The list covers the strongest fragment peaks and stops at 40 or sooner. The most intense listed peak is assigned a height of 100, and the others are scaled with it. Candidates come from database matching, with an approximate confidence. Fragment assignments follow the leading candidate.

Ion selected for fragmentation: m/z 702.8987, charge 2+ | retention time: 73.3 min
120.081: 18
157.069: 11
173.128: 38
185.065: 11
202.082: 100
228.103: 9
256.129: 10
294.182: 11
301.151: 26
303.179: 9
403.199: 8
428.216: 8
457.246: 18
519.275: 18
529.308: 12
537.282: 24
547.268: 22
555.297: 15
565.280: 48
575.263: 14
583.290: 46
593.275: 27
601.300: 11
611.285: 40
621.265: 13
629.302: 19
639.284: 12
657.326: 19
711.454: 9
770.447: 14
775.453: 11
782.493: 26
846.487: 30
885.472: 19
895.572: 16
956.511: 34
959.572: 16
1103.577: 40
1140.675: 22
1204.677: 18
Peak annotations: a(2) = 173.128, y(3) = 303.179, b(5)-H2O = 428.216, y(7)-CH4SO = 711.454, y(7) = 775.453, y(8)-CH4SO = 782.493, y(8) = 846.487, y(9)-CH4SO = 895.572, y(9) = 959.572, y(12)-CH4SO = 1140.675, y(12) = 1204.677
What it could be: {"SISSALAM[Oxidation]VLLGAR": "probable"}
Modifications: oxidation on M8
Elemental formula: C60H109N17O19S
Error: +1.6 ppm
Share of listed intensity explained: 23%
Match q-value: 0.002
Measured neutral mass: 1403.783 Da

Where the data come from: Protein cleavage by trypsin.